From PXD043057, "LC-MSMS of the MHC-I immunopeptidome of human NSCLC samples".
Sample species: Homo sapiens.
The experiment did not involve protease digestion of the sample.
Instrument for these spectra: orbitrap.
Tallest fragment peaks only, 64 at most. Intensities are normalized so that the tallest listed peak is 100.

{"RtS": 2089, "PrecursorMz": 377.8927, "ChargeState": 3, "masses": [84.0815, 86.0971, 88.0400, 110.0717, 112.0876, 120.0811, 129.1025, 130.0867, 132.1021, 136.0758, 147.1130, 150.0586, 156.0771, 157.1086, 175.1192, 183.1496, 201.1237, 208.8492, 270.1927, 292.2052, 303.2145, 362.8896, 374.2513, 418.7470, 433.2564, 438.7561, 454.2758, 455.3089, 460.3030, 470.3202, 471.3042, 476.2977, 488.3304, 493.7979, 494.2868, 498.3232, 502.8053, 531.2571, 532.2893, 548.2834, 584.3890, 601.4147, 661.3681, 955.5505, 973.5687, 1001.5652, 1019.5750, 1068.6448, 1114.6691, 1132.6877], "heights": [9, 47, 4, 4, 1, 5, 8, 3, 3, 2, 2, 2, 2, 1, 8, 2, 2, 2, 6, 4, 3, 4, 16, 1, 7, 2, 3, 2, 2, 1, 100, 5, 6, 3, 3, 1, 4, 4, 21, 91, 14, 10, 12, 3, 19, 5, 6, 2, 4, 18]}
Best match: RLYDLPAKR
Confidence in the match: very strong
Modified residues: none
Chemical formula: C51H86N16O13
Monoisotopic mass: 1130.6560 Da
Precursor mass error: +0.2 ppm
Bonds covered: 7 of 8
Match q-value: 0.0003
From protein: Nesprin-1 (SYNE1, Q8NF91)
Marked peaks: y4 at 471.3042 | b4 at 548.2834 | L/I immonium at 86.0971 | y3 at 374.2513 | y5 at 584.3890 | b5 at 661.3681 | K-NH3 immonium at 84.0815 | y1 at 175.1192 | b3 at 433.2564 | b2 at 270.1927 | D immonium at 88.0400 | b4-NH3 at 531.2571 | y4-NH3 at 454.2758 | y2 at 303.2145 | Y immonium at 136.0758 | y1-H2O at 157.1086 | R-NH3 immonium at 112.0876